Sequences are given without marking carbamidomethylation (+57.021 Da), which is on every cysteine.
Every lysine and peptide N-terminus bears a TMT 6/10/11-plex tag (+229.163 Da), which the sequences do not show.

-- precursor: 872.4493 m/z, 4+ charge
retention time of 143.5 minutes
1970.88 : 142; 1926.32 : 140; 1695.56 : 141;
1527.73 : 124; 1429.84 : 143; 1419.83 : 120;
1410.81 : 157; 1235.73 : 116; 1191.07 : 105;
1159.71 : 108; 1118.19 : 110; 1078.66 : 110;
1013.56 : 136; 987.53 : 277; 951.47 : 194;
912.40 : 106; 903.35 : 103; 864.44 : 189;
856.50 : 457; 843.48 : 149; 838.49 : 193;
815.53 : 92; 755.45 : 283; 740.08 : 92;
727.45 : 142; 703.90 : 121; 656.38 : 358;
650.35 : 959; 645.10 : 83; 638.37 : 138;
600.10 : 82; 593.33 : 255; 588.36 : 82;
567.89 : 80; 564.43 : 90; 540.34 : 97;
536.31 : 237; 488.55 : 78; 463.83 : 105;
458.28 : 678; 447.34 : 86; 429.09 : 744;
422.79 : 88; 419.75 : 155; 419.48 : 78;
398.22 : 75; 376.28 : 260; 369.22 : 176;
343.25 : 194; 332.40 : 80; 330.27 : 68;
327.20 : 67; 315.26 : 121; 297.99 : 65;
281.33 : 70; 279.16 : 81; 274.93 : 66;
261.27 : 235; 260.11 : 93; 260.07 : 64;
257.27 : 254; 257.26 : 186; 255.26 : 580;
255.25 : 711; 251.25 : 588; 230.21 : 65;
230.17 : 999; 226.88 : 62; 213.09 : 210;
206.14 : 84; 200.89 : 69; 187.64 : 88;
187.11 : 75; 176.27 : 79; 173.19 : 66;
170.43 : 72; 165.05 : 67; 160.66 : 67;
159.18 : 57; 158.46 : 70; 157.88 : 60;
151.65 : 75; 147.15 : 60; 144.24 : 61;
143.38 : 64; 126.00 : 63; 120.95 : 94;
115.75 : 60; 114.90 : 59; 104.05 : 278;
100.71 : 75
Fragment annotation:
376.28 → y1
536.31 → y2
593.33 → y3
650.35 → y4
864.44 → y6
951.47 → y7
343.25 → b1
458.28 → b2
656.38 → b4
755.45 → b5
856.50 → b6
987.53 → b7
638.37 → b4-H2O
838.49 → b6-H2O
315.26 → a1
727.45 → a5
104.05 → imm M
230.17 → whole tag
Possible sequences:
#1 IDPTVTMMQVEEKPDVTYSDVGGCK, 99%
Monoisotopic mass: 3485.7701 Da
Explained intensity: 40%

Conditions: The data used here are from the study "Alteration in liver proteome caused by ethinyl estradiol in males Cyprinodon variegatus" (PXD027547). The sample was taken from Cyprinodon variegatus. The sample: run type: fraction series; material: liver; sex: male; TMT mix: 5 ethinyl estradiol 100 ng/L pools and 5 solvent control (DMSO) pools; time: 7 days exposure. Digest: trypsin. The measurements were made on LTQ Orbitrap Elite.